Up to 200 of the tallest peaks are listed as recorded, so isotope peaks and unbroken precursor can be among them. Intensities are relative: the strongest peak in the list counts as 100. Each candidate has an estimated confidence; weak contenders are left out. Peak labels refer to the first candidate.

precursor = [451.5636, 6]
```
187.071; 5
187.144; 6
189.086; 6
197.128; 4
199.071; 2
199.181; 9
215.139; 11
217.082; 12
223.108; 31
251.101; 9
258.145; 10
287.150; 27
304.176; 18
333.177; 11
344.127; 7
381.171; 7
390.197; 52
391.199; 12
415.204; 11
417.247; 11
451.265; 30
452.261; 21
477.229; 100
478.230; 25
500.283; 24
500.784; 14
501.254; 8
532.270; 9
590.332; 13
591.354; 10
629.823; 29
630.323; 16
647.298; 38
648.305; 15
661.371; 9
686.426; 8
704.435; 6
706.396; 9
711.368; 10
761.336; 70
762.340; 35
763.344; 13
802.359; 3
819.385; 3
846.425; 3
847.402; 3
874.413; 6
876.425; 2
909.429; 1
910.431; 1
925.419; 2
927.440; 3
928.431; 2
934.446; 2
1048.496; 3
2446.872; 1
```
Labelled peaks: 223.108 a2, 251.101 b2, 500.283 y8^2, 500.784 y8^2 iso1, 629.823 y11^2, 630.323 y11^2 iso1, 706.396 y6, 934.446 b8, 1048.496 b9
Proposed peptides:
1. SYSEPEKINEVGLSGDHRPHPTVR (90%)
Modified residues: none
Elemental formula: C116H182N36O39
Theoretical neutral mass: 2703.3365 Da
Share of listed intensity explained: 17%
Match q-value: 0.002
Likely co-fragmented peptide: FRPMDNLSGGEK/3 at m/z 450.89, with 304.176 b2, 333.177 y3, 390.197 y4, 477.229 y5, 532.270 b4, 647.298 b5, 761.336 b6, 819.385 y8

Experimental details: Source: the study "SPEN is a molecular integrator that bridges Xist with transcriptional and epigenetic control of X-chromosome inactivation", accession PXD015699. This one is from Mus musculus. Sample details: material: nuclear extract; extract: GFP-trap immunoprecipitate. The peptides come from proteins digested with trypsin. Acquisition: HCD on Q Exactive HF-X.